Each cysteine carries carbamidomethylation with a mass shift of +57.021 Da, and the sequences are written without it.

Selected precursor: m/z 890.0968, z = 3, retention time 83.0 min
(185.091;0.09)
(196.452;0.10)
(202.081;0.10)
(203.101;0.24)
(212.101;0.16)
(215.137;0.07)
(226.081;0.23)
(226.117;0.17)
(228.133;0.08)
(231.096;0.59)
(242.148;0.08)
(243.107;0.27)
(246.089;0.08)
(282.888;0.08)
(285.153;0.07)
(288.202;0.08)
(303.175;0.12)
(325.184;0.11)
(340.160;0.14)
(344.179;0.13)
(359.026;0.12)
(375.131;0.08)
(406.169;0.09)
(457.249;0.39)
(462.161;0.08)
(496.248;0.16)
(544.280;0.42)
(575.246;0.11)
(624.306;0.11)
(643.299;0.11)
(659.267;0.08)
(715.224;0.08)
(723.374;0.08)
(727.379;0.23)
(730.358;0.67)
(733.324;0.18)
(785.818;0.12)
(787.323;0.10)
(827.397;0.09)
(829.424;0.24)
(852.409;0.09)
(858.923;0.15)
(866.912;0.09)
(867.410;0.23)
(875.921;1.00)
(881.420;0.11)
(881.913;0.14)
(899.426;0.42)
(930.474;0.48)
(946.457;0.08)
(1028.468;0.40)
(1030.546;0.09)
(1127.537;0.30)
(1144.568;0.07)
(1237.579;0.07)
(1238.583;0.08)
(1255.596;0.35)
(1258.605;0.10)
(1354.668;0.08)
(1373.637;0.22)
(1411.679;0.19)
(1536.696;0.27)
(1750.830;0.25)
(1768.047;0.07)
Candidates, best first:
1) TELSNMEIPNQGVQVEGDGSSHAIR	0.99
Monoisotopic mass: 2667.2559 Da
Error: +4.8 ppm
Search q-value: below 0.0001
Protein: Mediator of RNA polymerase II transcription subunit 14 (MED14, A0A671XWN0)
Protein positions: 655-679
Fragment assignments:
(185.091;0.09) ?
(196.452;0.10) ?
(202.081;0.10) int SN
(203.101;0.24) a2
(212.101;0.16) int PN
(215.137;0.07) ?
(226.081;0.23) ?
(226.117;0.17) ?
(228.133;0.08) int VQ
(231.096;0.59) b2
(242.148;0.08) ?
(243.107;0.27) int NQ
(246.089;0.08) int NM
(282.888;0.08) ?
(285.153;0.07) int QGV
(288.202;0.08) y2
(303.175;0.12) ?
(325.184;0.11) int IPN
(340.160;0.14) int PNQ
(344.179;0.13) b3
(359.026;0.12) ?
(375.131;0.08) int NME
(406.169;0.09) ?
(457.249;0.39) ?
(462.161;0.08) int SNME
(496.248;0.16) int PNQGV
(544.280;0.42) ?
(575.246;0.11) ?
(624.306;0.11) int PNQGVQ
(643.299;0.11) ?
(659.267;0.08) b6-NH3
(715.224;0.08) ?
(723.374;0.08) ?
(727.379;0.23) y7
(730.358;0.67) ?
(733.324;0.18) ?
(785.818;0.12) ?
(787.323;0.10) b7-H2O
(827.397;0.09) y16(2+)
(829.424;0.24) ?
(852.409;0.09) ?
(858.923;0.15) ?
(866.912;0.09) y17-H2O(2+)
(867.410;0.23) y17-NH3(2+)
(875.921;1.00) y17(2+)
(881.420;0.11) y9-H2O
(881.913;0.14) ?
(899.426;0.42) y9
(930.474;0.48) ?
(946.457;0.08) ?
(1028.468;0.40) y10
(1030.546;0.09) ?
(1127.537;0.30) y11
(1144.568;0.07) ?
(1237.579;0.07) y12-H2O
(1238.583;0.08) y12-H2O M+1
(1255.596;0.35) y12
(1258.605;0.10) ?
(1354.668;0.08) y13
(1373.637;0.22) ?
(1411.679;0.19) y14
(1536.696;0.27) ?
(1750.830;0.25) y17
(1768.047;0.07) ?

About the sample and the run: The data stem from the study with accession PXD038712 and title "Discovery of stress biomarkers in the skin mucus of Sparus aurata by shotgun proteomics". Species sampled: Sparus aurata. The sample: material: skin mucus; treatment: hypoxia. Proteins were subjected to digestion with trypsin. Tandem mass spectra were obtained on Q Exactive.